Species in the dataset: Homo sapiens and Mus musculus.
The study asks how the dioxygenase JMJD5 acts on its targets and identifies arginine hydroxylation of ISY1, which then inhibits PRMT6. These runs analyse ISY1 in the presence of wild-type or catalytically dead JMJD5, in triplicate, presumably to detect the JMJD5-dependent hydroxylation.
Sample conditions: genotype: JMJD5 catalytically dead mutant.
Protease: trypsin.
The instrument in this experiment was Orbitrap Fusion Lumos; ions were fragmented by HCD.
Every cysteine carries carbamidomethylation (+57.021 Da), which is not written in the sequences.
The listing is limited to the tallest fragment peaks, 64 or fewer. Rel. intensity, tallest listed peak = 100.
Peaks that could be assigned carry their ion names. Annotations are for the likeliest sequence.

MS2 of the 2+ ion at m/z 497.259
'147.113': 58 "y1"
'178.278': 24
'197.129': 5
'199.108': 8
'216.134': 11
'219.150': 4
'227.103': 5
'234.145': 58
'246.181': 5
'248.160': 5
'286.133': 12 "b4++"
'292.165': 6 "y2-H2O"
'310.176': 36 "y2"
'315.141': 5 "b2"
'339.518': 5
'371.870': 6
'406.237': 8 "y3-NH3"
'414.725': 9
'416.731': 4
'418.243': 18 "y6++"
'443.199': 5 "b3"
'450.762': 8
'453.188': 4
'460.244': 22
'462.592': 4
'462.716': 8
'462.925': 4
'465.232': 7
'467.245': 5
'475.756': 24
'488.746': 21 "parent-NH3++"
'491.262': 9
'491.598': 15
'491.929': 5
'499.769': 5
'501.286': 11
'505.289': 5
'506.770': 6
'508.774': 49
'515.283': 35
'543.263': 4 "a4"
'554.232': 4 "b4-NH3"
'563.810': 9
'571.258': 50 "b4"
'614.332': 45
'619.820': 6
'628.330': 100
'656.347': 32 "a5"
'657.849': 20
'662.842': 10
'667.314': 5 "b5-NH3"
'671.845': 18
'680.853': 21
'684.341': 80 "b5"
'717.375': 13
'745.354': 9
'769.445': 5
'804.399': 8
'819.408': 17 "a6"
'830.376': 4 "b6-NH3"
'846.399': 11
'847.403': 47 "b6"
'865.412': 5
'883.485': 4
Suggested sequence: (carb)-DRQQLYK
ID confidence: more likely than not